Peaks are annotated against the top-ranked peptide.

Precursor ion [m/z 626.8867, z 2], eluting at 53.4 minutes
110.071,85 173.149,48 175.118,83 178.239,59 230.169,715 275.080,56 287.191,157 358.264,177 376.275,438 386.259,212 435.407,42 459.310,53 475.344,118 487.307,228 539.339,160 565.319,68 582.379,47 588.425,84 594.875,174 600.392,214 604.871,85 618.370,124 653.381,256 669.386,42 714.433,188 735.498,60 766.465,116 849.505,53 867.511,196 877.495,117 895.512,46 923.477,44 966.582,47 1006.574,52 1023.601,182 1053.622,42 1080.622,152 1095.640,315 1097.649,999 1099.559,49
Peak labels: 376.275 -> y(1) +K(tmt) | 539.339 -> y(2) +Y | 653.381 -> y(3) +N | 766.465 -> y(4) +I | 867.511 -> y(5) +T | 966.582 -> y(6) +V | 287.191 -> b(1) +(tmt)-G | 386.259 -> b(2) +V | 487.307 -> b(3) +T | 600.392 -> b(4) +I | 714.433 -> b(5) +N | 877.495 -> b(6) +Y | 849.505 -> y(5)-H2O | 582.379 -> b(4)-H2O | 358.264 -> a(2) | 459.310 -> a(3) | 618.370 -> parent-NH3(2+) | 230.169 -> whole tag
Likeliest peptide: (tmt)-GVTINYK(tmt) - very strong
Molecular formula: C52[13C]8H99N11[15N]2O15; Intensity explained: 55%; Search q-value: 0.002; From protein: Integrin beta (ITGB1, A0ABI7ZPC2); Location: 392-398; Organism: Felis catus; Order not shown by the fragments: none

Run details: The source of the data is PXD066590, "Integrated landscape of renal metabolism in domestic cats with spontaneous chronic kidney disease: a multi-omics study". The sample was sourced from Felis catus. The sample: material: kidney cortex. enzyme=trypsin. Which instrument? Orbitrap Fusion Lumos.